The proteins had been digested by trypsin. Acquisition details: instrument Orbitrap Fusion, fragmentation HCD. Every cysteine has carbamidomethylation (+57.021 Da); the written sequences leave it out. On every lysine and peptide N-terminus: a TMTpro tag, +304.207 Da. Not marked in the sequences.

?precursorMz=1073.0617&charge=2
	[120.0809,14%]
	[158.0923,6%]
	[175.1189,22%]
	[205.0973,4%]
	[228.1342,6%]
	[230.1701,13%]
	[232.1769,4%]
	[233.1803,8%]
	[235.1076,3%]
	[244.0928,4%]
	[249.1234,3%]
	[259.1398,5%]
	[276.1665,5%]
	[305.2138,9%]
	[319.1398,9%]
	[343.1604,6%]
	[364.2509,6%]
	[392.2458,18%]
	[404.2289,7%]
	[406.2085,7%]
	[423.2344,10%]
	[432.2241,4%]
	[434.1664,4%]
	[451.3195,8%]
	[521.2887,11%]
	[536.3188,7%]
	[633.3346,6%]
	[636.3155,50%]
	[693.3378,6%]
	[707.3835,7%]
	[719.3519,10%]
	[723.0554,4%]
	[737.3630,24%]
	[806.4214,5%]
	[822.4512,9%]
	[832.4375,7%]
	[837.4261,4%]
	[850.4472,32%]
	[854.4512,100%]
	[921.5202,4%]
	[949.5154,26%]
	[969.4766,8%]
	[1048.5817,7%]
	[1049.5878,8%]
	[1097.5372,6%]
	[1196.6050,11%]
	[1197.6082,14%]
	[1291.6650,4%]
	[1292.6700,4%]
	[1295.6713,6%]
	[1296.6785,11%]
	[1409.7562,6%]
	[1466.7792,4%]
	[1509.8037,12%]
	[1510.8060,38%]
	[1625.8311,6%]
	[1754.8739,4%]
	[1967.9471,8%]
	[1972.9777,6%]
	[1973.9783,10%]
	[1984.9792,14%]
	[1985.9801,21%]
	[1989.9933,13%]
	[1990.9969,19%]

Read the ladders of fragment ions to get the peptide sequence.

Precursor: m/z 1073.0617; charge: 2+; neutral mass: 2144.109 Da.

y ladder, starting at 19.018 for water plus a proton, read from the C-terminus:
y1 175.1189: +156.1011 = R
y2 276.1665: +101.0476 = T
y3 423.2344: +147.0679 = F
y4 536.3188: +113.0844 = L/I
y6 707.3835: +171.0647 = a gap that could be G + N
y7 854.4512: +147.0677 = F
y8 969.4766: +115.0254 = D
y9 1097.5372: +128.0606 = Q
y10 1196.6050: +99.0678 = V
y11 1295.6713: +99.0663 = V
y13 1509.8037: +214.1324 = a gap that could be L/I + T
Delta mass, final y ion to intact peptide (MH+): 635.31 = residues left unassigned

b-ion series, N-terminus onward, starting at 1.007 (a proton):
b1 392.2458: +391.2385 = S with the terminal +304.21
b2 521.2887: +129.0429 = E
b3 636.3155: +115.0268 = D
b4 737.3630: +101.0475 = T
b5 850.4472: +113.0842 = L/I
b6 949.5154: +99.0682 = V
b7 1048.5817: +99.0663 = V
b9 1291.6650: +243.0833 = a gap that could be D + Q, or E + N, or G + W

That gives SEDTLVVQDF[171.0647 Da]LFTR; these steps do not settle the rest. I and L are not distinguished.

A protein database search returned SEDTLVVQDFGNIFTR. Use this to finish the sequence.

Gap 171.0647 -> GN (171.064)
Whole peptide: calculated 2144.107 Da, measured 2144.109.

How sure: 99%
Peak identities:
y1 +R: 175.1189
y2 +T: 276.1665
y3 +F: 423.2344
y4 +I: 536.3188
y6 +GN: 707.3835
y7 +F: 854.4512
y8 +D: 969.4766
y9 +Q: 1097.5372
y10 +V: 1196.6050
y11 +V: 1295.6713
y13 +TL: 1509.8037
b1 +S: 392.2458
b2 +E: 521.2887
b3 +D: 636.3155
b4 +T: 737.3630
b5 +L: 850.4472
b6 +V: 949.5154
b7 +V: 1048.5817
b9 +QD: 1291.6650
y1-NH3: 158.0923
y2-NH3: 259.1398
y3-NH3: 406.2085
y5-NH3: 633.3346
y7-NH3: 837.4261
b4-H2O: 719.3519
b5-H2O: 832.4375
a1: 364.2509
a5: 822.4512
a6: 921.5202
internal-FG: 205.0973
internal-VQ: 228.1342
internal-QD: 244.0928
internal-FT: 249.1234
internal-FGN: 319.1398
internal-VQD: 343.1604
internal-FGNI: 432.2241
internal-DFGN: 434.1664
immonium F: 120.0809
whole tag: 305.2138
b7 isotope: 1049.5878
y10 isotope: 1197.6082
b9 isotope: 1292.6700